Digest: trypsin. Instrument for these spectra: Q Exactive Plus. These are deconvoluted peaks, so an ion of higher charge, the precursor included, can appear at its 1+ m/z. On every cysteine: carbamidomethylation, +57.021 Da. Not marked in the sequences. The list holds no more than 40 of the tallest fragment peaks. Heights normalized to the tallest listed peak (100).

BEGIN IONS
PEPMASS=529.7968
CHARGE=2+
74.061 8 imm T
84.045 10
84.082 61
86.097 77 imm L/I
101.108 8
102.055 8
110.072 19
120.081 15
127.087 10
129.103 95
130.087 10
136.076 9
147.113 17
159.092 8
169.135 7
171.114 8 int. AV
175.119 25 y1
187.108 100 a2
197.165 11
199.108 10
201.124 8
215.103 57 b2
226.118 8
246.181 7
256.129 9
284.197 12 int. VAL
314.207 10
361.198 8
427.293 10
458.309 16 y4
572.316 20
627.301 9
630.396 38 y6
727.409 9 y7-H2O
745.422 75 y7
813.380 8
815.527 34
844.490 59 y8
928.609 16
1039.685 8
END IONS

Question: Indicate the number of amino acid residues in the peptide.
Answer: 10 residues.

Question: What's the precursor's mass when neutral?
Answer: 1057.579 Da, which is the difference m/z − 1.00728 multiplied by 2.

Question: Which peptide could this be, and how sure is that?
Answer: DVVDTAVALR
Reliability: high, 99%
Runners-up: none

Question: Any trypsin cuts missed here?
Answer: Zero missed sites.